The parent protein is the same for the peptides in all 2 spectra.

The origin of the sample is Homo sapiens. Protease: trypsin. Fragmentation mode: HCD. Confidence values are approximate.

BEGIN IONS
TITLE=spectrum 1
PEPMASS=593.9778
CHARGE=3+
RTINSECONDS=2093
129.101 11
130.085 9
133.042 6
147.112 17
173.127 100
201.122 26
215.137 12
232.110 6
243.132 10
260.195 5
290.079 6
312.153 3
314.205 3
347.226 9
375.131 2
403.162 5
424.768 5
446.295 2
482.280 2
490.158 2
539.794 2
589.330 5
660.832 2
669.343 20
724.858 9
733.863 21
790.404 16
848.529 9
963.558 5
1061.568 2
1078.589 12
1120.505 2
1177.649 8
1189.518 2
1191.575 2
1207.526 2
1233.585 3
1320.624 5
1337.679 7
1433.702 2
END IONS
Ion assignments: y1-H2O at 129.101 | y1-NH3 at 130.085 | imm. C(cam) at 133.042 | y1 at 147.112 | a2 at 173.127 | b2 at 201.122 | y4-NH3++ at 215.137 | int IE at 243.132 | y2 at 260.195 | int EC[Carbamidomethyl] at 290.079 | b3 at 314.205 | y3 at 347.226 | int C[Carbamidomethyl]VD at 375.131 | int IEC[Carbamidomethyl] at 403.162 | y7++ at 424.768 | y4 at 446.295 | y8++ at 482.280 | int C[Carbamidomethyl]VDD at 490.158 | y9++ at 539.794 | y10++ at 589.330 | y11-NH3++ at 660.832 | y11++ at 669.343 | y12-H2O++ at 724.858 | y12++ at 733.863 | y13++ at 790.404 | y7 at 848.529 | y8 at 963.558 | y9 at 1078.589 | y10 at 1177.649 | y11 at 1337.679 | b12 at 1433.702
Suggested sequence: SIIEC[Carbamidomethyl]VDDFRVVSLK, confident

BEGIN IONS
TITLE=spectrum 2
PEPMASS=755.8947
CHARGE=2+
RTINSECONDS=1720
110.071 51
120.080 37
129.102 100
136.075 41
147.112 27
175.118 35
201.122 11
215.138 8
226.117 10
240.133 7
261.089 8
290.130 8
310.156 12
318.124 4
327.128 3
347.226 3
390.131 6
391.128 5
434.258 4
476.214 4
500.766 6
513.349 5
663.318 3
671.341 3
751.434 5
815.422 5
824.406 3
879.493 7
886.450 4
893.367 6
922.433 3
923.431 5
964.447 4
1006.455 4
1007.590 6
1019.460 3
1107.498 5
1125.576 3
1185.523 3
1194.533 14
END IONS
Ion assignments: imm. F at 120.080 | y1-H2O at 129.102 | y1 at 147.112 | y3 at 347.226 | b4 at 391.128 | y4 at 434.258 | y7 at 751.434 | y8 at 879.493 | b9 at 964.447 | y9 at 1007.590
Suggested sequence: MGSDLKQGFISSLK, confident

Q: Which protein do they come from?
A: SEC23-interacting protein (SEC23IP, Q9Y6Y8).

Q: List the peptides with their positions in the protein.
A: SIIECVDDFRVVSLK (463-477), MGSDLKQGFISSLK (866-879).

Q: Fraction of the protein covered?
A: 29 out of 1000 residues (3%).